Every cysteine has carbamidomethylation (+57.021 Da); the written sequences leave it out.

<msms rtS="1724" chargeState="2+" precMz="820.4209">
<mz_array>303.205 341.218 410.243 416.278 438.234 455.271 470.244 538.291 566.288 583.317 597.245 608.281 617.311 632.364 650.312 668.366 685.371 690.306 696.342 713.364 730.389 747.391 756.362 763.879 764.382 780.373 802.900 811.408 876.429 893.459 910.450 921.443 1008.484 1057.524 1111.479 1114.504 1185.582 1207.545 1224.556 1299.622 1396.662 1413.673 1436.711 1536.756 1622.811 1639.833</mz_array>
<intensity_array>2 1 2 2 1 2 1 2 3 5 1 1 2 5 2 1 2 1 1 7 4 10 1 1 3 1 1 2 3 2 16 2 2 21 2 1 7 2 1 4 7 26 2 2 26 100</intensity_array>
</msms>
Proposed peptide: LINNQFYDSEIVGK, 99%
Mods: none; Chemical formula: C74H114N18O24; Theoretical neutral mass: 1638.8253 Da; Precursor mass error: +1.2 ppm; Share of listed intensity explained: 81%; Bond coverage: 11 of 13; Termini: one end was not made by the enzyme; Residues the ladder does not order: S9-E10, G13-K14
Ions assigned: {"303.21": "y3", "341.22": "b3", "438.23": "b4-NH3", "566.29": "b5-NH3", "583.32": "b5", "632.36": "y6", "650.31": "y11^2", "713.36": "b6-NH3", "730.39": "b6", "747.39": "y7", "763.88": "y13^2", "811.41": "precursor-H2O^2", "876.43": "b7-NH3", "893.46": "b7", "910.45": "y8", "1008.48": "b8", "1057.52": "y9", "1185.58": "y10", "1207.55": "b10-NH3", "1224.56": "b10", "1299.62": "y11", "1396.66": "y12-NH3", "1413.67": "y12", "1436.71": "b12", "1639.83": "precursor"}

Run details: The sample material stems from Phytophthora nicotianae. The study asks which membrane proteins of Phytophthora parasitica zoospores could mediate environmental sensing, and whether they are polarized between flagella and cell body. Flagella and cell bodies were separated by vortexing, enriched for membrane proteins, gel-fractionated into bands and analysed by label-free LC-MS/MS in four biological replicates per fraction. The sample: material: zoospore cell body membrane fraction; time: zoospore stage; medium: V8 liquid medium, then 2% water agar for 7 days, zoospores released in water; extract: membrane-enriched (Mem-PER), SDS-PAGE gel band in-gel tryptic digest. The protease used was trypsin. MS used: timsTOF Pro.